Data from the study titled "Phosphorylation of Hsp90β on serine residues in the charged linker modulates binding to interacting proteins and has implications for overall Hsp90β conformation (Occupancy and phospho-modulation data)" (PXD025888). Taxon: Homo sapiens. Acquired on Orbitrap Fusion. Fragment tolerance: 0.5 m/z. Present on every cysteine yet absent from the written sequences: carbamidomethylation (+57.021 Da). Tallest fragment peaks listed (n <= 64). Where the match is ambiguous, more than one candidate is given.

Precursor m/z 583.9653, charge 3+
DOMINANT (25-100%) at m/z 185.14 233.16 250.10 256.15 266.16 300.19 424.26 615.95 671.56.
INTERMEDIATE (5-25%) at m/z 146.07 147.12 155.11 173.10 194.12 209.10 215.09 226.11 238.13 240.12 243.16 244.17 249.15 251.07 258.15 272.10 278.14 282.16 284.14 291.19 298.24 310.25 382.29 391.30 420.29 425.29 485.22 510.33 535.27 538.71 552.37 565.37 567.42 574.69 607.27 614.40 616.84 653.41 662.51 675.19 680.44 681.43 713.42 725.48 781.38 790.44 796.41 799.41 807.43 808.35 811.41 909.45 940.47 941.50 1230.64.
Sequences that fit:
#1 NYLEPGK(+8.01)ECVQPATK(+8.01): 99%
Theoretical neutral mass: 1748.8738 Da | Precursor error: +0.1 ppm | Intensity explained: 44% | Protein match: Sarcoplasmic/endoplasmic reticulum calcium ATPase 2 (ATP2A2, P16615) | Species: Homo sapiens | Residues whose order the peaks leave open: N1-Y2, C9-V10, P12-A13
Identified fragments:
155.11  y1
238.13  y2-H2O
250.10  a2
256.15  y2
278.14  b2
391.30  b3
424.26  y4
425.29  y4 isotope
535.27  y5-NH3
538.71  y9++
552.37  y5
567.42  y10++
615.95  y11++
671.56  y12-H2O++
680.44  y12++
811.41  y7
940.47  y8
941.50  y8 isotope
1230.64  y11